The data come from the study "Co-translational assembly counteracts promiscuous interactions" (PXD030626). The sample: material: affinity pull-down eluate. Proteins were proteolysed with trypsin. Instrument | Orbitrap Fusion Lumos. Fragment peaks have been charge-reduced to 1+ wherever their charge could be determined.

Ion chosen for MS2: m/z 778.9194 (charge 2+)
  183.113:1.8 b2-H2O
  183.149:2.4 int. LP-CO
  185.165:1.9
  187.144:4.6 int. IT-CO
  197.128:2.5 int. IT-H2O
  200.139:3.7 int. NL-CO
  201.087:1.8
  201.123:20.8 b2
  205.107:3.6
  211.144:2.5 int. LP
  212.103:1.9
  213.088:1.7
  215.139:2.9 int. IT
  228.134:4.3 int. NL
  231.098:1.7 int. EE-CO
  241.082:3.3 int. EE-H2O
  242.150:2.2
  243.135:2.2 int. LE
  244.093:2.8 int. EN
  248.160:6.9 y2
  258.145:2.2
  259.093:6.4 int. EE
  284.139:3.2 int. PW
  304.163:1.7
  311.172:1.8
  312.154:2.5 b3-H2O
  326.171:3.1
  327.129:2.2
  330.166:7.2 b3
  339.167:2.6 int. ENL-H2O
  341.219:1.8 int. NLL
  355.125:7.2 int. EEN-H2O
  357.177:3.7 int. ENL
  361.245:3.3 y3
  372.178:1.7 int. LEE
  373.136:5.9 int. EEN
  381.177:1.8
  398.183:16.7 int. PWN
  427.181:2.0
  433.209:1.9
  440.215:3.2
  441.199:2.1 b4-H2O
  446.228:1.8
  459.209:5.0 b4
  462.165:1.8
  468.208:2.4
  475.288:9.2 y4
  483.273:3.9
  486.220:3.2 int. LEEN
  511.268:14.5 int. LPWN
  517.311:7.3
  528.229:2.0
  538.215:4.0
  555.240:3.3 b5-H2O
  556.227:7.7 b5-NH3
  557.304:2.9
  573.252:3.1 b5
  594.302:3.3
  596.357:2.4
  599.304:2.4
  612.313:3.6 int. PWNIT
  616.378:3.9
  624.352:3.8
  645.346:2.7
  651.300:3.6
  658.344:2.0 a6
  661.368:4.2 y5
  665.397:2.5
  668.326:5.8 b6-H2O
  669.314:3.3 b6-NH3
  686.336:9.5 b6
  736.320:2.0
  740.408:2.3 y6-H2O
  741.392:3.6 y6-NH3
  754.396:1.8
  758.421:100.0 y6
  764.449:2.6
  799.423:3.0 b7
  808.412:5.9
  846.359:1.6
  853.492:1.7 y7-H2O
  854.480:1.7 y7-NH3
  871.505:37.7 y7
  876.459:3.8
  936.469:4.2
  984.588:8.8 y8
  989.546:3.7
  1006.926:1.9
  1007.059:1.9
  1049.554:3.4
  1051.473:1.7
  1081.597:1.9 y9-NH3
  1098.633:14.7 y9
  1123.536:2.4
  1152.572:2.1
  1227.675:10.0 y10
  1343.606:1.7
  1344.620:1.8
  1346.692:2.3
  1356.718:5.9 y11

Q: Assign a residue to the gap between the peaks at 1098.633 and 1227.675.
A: Measured gap 129.042 versus residue mass 129.043: a match to glutamate (E).

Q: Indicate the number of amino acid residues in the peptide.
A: 13 residues in total.

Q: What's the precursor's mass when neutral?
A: Applying (m/z − 1.00728) × 2 yields 1555.824 Da.

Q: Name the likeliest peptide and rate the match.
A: SLEENLLPWNITK
Match confidence: firm, 99%

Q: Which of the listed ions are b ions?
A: b2, b3, b4, b5, b6 and b7.

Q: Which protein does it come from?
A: Transcription initiation factor TFIID subunit 1 (TAF1, P46677), residues 786 to 798.

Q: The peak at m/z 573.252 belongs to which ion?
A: m/z 573.252 is labelled b5, which refers to the first 5 residues (SLEEN), charge 1+.

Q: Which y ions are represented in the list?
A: y2, y3, y4, y5, y6, y7, y8, y9, y10 and y11.